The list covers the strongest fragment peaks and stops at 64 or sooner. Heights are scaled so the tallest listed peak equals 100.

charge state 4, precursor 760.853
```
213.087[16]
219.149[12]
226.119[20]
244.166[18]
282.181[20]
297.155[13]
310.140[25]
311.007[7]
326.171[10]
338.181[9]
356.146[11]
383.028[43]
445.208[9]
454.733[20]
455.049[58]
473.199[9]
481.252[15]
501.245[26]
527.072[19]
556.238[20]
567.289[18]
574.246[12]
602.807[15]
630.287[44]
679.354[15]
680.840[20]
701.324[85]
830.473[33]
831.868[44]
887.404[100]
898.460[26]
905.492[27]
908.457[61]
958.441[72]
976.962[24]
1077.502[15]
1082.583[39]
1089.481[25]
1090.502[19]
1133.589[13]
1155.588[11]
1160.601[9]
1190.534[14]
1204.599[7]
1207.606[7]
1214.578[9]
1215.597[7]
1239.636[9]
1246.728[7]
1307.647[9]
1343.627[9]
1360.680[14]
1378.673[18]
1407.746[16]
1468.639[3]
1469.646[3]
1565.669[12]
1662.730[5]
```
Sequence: KQSHPTSAAPQASSPPDYTMAWAEYYR
ID confidence: 0.99
Mods: none
Monoisotopic mass: 3039.3821 Da
Share of listed intensity explained: 57%
Bonds covered: 16 of 26
From protein: Far upstream element (FUSE) binding protein 3 (Fubp3, Q3TIX6)
Location: 523-549
Taxon: Mus musculus
Neutral mass: 3039.383 Da
Ion assignments: PD internal (213.087), PQ internal (226.119), APQ internal (297.155), PPD internal (310.140), y2 (338.181), b9^2 (454.733), b4 (481.252), y3 (501.245), b11^2 (567.289), b12^2 (602.807), y4 (630.287), b6 (679.354), b14-18^2 (680.840), y5 (701.324), y13^2 (831.868), y6 (887.404), b9 (908.457), y7 (958.441), b21^2 (1077.502), y8 (1089.481), y9 (1190.534), b12 (1204.599), b14 (1378.673), y11 (1468.639), y11 iso1 (1469.646), y12 (1565.669), y13 (1662.730)

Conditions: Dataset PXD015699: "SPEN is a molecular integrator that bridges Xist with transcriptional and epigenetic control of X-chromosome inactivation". Species: Mus musculus. Sample details: material: nuclear extract; extract: GFP-trap immunoprecipitate. Protein digestion was performed with trypsin. MS instrument: Q Exactive HF-X | fragmentation: HCD.